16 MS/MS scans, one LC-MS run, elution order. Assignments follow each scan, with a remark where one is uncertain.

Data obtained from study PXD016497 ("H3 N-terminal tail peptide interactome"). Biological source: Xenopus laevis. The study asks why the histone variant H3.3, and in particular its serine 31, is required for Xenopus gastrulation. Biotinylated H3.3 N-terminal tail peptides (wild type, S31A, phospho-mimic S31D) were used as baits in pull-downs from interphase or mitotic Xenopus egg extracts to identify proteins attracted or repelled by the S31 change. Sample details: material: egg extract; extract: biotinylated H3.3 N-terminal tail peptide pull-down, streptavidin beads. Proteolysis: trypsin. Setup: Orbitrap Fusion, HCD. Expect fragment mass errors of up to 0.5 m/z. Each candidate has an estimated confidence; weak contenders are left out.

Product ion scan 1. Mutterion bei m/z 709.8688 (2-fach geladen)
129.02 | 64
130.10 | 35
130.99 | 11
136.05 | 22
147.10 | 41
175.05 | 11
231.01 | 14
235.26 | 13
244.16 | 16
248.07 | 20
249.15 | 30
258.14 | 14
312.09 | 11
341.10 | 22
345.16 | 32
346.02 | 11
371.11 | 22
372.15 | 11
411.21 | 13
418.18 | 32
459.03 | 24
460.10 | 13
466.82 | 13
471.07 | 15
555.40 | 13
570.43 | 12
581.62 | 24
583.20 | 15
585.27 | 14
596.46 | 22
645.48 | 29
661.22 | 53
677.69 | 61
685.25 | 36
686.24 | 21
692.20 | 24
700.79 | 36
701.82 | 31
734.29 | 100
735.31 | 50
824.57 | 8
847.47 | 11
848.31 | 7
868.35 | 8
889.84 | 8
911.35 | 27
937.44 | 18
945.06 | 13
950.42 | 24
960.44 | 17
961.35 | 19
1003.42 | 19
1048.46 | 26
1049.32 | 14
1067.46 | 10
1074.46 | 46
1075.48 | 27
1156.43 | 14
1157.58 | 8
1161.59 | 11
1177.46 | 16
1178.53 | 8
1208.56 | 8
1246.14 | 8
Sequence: no peptide assigned

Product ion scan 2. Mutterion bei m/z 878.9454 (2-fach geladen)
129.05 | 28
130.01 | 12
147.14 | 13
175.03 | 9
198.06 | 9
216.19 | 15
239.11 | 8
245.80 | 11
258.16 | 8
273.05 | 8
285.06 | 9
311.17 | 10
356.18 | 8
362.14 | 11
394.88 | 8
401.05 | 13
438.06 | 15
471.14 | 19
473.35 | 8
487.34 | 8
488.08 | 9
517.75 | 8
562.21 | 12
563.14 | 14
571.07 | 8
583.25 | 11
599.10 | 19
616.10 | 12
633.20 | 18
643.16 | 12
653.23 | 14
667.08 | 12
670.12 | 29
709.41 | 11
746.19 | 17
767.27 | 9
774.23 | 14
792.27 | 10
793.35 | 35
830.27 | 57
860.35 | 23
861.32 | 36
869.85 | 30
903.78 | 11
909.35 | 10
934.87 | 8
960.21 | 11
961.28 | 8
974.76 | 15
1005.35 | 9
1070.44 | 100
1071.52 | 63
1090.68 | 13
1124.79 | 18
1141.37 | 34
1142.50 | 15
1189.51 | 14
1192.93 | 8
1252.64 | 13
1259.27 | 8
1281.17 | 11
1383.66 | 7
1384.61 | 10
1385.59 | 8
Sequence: QSSANQAPLNLAAESQK
Probability: 99%
Labelled peaks:
y1-H2O 129.05
y1 147.14
b2-H2O 198.06
b2 216.19
y2-NH3 258.16
b3-H2O 285.06
b4-H2O 356.18
y3 362.14
b5-NH3 471.14
y9 2+ 487.34
b5 488.08
y5 562.21
b6-NH3 599.10
b6 616.10
y6 633.20
b7-NH3 670.12
y7 746.19
b8-NH3 767.27
y8 860.35
prec-H2O 2+ 869.85
y10 1070.44
y10 M+1 1071.52
y11 1141.37
y11 M+1 1142.50
y12-NH3 1252.64
y13 1383.66

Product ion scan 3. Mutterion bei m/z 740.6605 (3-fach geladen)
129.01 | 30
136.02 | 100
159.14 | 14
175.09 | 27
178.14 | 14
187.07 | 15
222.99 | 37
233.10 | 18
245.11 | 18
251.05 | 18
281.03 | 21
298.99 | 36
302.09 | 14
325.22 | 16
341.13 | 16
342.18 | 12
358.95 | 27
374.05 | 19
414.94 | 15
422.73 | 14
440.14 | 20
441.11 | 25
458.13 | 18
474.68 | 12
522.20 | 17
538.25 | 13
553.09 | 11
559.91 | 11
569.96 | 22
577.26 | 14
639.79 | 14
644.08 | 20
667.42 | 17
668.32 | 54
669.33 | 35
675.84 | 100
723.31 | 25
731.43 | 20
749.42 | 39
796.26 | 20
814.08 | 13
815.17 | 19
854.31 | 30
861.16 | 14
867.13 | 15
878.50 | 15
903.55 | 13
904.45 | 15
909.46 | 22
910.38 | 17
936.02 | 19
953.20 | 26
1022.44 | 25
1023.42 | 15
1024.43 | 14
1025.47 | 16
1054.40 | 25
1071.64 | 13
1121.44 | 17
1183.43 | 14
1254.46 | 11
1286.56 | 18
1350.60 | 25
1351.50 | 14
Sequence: YSVDEEFPDLSAHNNHM(ox)AK
Probability: 99%
Labelled peaks:
y1-H2O 129.01
Y immonium 136.02
a2 222.99
b2-H2O or b4 2+ 233.10
b2 251.05
y10 2+ 569.96
b12-H2O 2+ or b17 3+ 668.32
y12 2+ 675.84
b6 723.31
y13 2+ 749.42
y14 2+ 814.08
y15 2+ 878.50
y16 2+ 936.02
y9 1025.47
y12 1350.60
y12 M+1 1351.50

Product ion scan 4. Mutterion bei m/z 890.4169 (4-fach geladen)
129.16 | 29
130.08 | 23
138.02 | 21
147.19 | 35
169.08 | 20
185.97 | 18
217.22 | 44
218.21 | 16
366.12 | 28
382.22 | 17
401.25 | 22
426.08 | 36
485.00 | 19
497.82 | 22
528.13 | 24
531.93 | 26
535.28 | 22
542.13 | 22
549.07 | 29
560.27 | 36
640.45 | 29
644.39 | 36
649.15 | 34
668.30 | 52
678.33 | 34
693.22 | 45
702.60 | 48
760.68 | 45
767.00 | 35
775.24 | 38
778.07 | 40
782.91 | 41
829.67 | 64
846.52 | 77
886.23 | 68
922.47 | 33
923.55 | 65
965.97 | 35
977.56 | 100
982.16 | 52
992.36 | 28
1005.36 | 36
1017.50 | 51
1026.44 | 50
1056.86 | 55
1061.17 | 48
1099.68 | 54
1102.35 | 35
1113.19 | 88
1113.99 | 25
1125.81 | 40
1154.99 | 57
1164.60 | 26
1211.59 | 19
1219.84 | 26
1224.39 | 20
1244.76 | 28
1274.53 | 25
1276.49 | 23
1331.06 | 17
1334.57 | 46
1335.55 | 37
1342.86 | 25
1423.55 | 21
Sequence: PFGNSHNTLKMKYSVDEEFPDLSAHNNHMAK
Probability: 90%
Labelled peaks:
y1-H2O 129.16
y1 147.19
a2 217.22
b9 2+ 485.00
b10 2+ 549.07
b6 640.45
b12 2+ 678.33
y20 3+ 778.07
prec-H2O 4+ 886.23
y8 922.47
y17 2+ 977.56
y9-NH3 992.36
y19 2+ 1102.35
b19 2+ 1113.19
y12 1334.57
y12 M+1 1335.55
b25 2+ 1423.55

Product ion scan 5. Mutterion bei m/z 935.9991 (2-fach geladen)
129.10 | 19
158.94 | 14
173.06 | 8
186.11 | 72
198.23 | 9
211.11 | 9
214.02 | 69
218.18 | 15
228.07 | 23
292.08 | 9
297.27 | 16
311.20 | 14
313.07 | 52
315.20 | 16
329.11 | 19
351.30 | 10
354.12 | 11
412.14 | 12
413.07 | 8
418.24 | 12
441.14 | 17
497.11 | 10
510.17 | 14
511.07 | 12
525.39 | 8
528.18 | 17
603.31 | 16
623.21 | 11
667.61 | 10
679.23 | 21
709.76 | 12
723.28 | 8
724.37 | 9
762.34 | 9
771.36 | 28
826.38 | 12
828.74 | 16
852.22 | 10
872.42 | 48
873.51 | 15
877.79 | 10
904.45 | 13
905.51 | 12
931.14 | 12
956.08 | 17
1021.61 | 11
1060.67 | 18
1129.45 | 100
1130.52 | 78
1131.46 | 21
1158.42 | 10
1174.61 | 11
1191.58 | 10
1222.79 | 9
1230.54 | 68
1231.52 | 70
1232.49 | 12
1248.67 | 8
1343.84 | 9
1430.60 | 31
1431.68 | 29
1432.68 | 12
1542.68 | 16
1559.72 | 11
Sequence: NVVQSITPQQQTESIAK
Probability: 99%
Labelled peaks:
y1-H2O 129.10
a2 186.11
b2 214.02
y2 218.18
b3 313.07
y4 418.24
b4 441.14
b5-H2O 510.17
b5 528.18
b6-H2O 623.21
b7-H2O 724.37
y8 904.45
y10 1129.45
y10 M+1 1130.52
y11 1230.54
y13 1430.60
y13 M+1 1431.68

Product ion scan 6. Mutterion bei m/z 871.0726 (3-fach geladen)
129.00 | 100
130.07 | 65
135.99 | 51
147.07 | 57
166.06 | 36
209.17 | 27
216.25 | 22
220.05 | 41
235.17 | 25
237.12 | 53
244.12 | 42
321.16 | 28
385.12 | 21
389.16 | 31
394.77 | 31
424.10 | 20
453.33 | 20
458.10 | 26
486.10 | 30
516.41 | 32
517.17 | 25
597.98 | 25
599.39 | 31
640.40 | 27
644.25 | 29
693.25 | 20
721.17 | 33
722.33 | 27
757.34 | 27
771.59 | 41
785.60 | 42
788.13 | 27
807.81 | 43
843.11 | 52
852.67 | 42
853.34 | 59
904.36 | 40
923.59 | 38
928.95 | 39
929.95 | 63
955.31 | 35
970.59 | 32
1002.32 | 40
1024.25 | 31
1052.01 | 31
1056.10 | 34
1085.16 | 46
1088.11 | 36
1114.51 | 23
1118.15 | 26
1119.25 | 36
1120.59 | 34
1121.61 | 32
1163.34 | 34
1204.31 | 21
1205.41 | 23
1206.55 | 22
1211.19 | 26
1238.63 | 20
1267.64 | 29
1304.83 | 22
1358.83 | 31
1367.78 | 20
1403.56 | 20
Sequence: no confident match

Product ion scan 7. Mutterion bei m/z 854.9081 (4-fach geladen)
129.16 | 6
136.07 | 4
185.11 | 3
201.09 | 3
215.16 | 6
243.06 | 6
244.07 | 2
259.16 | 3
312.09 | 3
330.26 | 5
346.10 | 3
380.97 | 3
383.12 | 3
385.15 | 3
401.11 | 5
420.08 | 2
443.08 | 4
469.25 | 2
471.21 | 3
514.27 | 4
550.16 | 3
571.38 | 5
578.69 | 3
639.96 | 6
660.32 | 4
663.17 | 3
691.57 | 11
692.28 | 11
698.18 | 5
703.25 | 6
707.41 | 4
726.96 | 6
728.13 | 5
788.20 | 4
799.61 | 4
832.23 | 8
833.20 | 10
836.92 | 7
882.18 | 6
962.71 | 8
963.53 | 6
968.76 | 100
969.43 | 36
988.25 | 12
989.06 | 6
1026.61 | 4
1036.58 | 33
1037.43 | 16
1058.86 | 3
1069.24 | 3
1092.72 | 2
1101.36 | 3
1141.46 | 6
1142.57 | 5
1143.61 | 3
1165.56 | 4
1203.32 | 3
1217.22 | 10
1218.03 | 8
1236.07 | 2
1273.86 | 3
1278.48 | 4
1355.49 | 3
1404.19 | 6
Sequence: IEEAAPPYLCEEPPEGAVKDHPQQQPGMISR
Probability: 90%
Labelled peaks:
Y immonium 136.07
a2 215.16
b2 243.06
b4 443.08
b5 514.27
y10 2+ 571.38
y11 2+ 639.96
y6 660.32
y19 3+ 691.57
y26 3+ 968.76
y18 2+ 988.25
y9-H2O 1026.61
y19 2+ 1036.58
y10 1141.46
y10 M+1 1142.57
y21 2+ 1165.56
y22 2+ 1217.22
y23 2+ 1273.86

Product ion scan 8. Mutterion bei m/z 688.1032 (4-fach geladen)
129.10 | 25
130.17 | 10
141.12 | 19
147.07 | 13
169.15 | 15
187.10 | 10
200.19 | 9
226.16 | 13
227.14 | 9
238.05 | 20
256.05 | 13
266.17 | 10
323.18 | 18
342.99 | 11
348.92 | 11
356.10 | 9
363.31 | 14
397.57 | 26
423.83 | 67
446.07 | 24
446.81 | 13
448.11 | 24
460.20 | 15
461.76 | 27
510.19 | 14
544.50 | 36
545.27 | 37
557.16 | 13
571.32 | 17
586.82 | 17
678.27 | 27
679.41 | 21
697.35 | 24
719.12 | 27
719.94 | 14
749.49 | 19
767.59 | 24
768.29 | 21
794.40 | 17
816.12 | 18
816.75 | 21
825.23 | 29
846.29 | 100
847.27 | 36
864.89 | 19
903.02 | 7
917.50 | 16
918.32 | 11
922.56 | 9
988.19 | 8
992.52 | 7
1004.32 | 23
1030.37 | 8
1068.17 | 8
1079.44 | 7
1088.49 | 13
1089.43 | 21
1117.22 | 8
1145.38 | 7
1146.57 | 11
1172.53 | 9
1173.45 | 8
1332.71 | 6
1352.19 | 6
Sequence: no confident match

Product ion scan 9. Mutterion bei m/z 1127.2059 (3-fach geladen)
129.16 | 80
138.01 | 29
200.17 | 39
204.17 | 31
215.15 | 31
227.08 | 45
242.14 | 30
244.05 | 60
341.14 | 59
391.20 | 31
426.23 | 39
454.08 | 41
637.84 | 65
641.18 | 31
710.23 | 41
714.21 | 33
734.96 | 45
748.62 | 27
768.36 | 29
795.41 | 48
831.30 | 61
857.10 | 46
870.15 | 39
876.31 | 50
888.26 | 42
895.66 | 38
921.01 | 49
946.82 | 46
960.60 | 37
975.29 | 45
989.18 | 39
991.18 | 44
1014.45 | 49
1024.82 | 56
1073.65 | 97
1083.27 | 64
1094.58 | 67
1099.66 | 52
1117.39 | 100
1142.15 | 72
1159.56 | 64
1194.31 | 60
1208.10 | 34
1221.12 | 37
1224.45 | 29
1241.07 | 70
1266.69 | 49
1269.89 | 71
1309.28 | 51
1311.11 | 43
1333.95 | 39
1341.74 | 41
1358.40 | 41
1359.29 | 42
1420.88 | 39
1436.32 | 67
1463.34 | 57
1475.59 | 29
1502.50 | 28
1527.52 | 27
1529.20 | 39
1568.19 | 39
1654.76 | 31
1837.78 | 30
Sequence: no reliable match

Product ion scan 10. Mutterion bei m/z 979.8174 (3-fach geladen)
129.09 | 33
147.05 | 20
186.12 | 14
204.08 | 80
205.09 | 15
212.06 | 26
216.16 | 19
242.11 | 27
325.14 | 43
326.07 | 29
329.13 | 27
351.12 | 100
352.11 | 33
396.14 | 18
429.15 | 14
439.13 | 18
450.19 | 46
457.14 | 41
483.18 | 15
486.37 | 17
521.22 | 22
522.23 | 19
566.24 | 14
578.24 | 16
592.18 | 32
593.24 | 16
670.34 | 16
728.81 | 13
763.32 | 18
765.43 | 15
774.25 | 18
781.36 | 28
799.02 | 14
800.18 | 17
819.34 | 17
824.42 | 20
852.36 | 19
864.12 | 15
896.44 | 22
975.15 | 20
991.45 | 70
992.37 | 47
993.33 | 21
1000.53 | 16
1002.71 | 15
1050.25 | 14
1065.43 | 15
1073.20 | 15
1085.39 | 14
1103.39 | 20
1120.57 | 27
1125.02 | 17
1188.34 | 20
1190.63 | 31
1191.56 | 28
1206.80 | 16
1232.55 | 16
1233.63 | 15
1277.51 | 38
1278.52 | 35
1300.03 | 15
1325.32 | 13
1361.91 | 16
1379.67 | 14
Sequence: AGISQPNIASSGFTNNTSAQGDNLAAVFGK
Probability: 99%
Labelled peaks:
b2 129.09
y1 147.05
y2-H2O 186.12
y2 204.08
b3 242.11
b4 329.13
y3 351.12
y3 M+1 352.11
a5 429.15
b5-H2O 439.13
y4 450.19
b5 457.14
y5 521.22
y6 592.18
y6 M+1 593.24
b8-H2O 763.32
b8 781.36
y8 819.34
a9 824.42
b9 852.36
y10 991.45
y10 M+1 992.37
b21 2+ 1002.71
b12-H2O 1065.43
y12 1190.63
y12 M+1 1191.56
y13 1277.51
y13 M+1 1278.52

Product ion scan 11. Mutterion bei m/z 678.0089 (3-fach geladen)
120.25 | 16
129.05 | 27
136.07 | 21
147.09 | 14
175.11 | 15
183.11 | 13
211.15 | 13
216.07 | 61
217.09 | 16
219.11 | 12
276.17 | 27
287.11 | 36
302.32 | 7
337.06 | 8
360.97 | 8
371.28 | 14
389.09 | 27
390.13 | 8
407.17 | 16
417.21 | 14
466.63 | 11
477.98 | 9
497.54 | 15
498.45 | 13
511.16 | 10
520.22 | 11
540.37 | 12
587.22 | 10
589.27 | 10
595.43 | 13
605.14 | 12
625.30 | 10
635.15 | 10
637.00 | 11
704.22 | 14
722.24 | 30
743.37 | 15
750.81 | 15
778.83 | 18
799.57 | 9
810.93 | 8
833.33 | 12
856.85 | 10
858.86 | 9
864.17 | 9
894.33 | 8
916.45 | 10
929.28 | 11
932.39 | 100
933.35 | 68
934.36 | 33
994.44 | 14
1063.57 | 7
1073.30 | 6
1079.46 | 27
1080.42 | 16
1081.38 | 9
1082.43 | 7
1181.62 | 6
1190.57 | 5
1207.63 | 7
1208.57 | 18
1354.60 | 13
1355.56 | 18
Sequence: TNAFIMFQFPLSCGATKR
Probability: 99%
Labelled peaks:
y1 175.11
b2 216.07
b3 287.11
b4-NH3 417.21
y9 2+ 466.63
y10 2+ 540.37
y11-H2O 2+ 595.43
y6 635.15
y7-H2O 704.22
y7 722.24
y13 2+ 743.37
b13 2+ 750.81
b17 2+ 929.28
y9 932.39
y9 M+1 933.35
y10 1079.46
y10 M+1 1080.42
y11-NH3 1190.57
y11 1207.63
y12 1354.60

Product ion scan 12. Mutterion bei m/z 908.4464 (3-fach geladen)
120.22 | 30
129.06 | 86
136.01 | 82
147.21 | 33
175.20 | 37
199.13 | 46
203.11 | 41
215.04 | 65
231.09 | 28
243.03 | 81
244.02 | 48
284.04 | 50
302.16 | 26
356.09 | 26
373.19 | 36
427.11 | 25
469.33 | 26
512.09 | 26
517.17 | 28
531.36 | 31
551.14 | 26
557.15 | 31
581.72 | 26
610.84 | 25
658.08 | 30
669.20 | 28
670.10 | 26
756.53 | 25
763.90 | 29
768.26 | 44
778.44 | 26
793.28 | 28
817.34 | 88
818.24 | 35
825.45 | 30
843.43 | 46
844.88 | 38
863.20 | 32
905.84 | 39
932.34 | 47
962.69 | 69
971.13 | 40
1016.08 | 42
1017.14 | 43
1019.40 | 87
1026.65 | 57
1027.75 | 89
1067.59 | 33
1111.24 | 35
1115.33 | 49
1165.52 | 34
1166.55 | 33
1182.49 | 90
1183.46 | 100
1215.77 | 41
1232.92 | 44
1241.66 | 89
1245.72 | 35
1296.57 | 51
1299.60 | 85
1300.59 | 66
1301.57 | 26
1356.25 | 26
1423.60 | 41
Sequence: LEGDAALNQLFQQIYSDGNDEVKR
Probability: 90%
Labelled peaks:
Y immonium 136.01
y1 175.20
a2 215.04
b2 243.03
y4 531.36
b6 557.15
y7 817.34
y7 M+1 818.24
y8 932.34
y9 1019.40
y17 2+ 1027.75
y10 1182.49
y12 1423.60

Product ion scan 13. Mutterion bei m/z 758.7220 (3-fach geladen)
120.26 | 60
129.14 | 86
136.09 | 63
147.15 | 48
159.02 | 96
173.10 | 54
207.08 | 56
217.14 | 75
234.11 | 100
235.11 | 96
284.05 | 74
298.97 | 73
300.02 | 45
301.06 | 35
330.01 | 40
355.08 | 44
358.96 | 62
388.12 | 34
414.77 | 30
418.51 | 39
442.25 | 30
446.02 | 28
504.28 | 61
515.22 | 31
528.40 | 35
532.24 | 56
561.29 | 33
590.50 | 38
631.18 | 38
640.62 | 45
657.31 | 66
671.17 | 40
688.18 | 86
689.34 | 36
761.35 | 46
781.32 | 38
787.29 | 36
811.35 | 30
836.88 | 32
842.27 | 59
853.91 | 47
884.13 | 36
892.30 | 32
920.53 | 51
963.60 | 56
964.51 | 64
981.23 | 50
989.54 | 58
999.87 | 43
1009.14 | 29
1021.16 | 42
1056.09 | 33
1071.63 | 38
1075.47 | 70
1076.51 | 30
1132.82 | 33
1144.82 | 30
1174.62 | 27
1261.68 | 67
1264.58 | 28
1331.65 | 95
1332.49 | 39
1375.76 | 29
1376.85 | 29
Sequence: unassigned

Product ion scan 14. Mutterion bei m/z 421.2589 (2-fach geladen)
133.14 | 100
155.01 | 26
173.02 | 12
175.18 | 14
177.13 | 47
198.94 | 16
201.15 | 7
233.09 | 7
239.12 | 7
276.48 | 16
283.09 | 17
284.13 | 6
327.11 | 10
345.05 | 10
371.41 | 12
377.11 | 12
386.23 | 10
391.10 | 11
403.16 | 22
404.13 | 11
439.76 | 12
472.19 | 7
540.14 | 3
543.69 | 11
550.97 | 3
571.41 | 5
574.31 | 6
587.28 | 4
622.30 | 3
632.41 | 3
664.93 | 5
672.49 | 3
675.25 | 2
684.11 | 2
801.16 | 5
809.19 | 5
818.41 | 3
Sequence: unknown

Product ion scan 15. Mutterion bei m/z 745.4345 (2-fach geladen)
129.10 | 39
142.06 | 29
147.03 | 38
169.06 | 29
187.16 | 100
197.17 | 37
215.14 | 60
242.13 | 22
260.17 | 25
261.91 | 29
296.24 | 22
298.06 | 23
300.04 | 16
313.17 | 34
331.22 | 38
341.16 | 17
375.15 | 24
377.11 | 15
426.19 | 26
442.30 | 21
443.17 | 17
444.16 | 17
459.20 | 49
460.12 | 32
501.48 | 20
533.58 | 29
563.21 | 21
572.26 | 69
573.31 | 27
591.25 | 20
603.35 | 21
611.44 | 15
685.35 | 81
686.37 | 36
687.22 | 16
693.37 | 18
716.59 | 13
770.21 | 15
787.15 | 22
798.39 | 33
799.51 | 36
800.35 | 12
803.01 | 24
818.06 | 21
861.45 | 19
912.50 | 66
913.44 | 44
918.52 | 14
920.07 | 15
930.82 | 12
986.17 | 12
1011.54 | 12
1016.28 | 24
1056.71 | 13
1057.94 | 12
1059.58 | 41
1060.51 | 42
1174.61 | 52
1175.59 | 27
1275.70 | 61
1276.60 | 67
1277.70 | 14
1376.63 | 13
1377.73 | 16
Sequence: LTTDFNIILQALK
Probability: 99%
Labelled peaks:
y1-H2O 129.10
y1 147.03
a2 187.16
b2 215.14
y2-H2O 242.13
y2 260.17
b3-H2O 298.06
y3-H2O 313.17
y3 331.22
y4 459.20
y5 572.26
y5 M+1 573.31
y6 685.35
y6 M+1 686.37
y7 798.39
y8 912.50
y8 M+1 913.44
b8 918.52
y9 1059.58
y10 1174.61
y10 M+1 1175.59
y11 1275.70
y12 1376.63

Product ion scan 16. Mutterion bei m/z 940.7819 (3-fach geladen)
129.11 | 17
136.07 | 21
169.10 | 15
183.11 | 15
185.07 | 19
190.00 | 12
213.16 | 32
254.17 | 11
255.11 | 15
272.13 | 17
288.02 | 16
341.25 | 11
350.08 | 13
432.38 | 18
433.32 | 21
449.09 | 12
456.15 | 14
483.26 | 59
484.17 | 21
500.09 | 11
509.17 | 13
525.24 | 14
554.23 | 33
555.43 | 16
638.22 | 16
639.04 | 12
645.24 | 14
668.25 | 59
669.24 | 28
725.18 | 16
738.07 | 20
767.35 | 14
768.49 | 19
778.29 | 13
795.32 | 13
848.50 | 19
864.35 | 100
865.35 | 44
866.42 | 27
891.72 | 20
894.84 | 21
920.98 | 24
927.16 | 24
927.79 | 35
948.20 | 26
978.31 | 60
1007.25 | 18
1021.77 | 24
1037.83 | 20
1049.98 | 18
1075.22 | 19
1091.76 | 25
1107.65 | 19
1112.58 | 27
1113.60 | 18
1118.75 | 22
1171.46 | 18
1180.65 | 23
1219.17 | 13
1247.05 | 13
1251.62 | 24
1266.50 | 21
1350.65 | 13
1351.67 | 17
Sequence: unassigned